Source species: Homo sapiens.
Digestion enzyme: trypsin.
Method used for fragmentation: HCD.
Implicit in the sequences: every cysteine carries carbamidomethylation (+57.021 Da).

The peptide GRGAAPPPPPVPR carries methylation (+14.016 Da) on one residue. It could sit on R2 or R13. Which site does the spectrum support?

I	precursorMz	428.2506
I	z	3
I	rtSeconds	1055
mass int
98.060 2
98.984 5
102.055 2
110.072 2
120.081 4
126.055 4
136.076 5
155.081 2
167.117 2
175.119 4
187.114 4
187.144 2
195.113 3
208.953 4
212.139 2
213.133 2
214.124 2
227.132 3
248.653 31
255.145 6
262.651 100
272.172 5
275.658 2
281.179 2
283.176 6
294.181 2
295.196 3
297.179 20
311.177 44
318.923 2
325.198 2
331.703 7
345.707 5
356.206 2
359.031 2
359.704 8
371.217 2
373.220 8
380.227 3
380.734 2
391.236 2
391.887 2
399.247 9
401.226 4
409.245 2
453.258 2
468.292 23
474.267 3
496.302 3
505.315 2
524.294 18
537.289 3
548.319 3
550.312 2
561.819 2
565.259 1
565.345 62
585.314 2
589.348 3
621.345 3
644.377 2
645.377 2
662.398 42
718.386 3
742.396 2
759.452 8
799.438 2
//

The modification is located at R2, i.e. GR(me)GAAPPPPPVPR. R2, not R13, is consistent with b6²⁺ at 262.651, b7²⁺ at 311.177 and y5 at 565.345.

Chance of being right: 99%
Peaks accounted for:
167.117: internal PP-CO
175.119: y1
195.113: internal PP
214.124: b5²⁺
255.145: y2-NH3
262.651: b6²⁺
272.172: y2
283.176: y5²⁺
294.181: internal PPV
311.177: b7²⁺
331.703: y6²⁺
356.206: b4
359.704: b8²⁺
380.227: y7²⁺
391.236: internal PPPV
409.245: y12³⁺
468.292: y4
496.302: a6
524.294: b6
548.319: y5-NH3
565.345: y5
621.345: b7
645.377: y6-NH3
662.398: y6
759.452: y7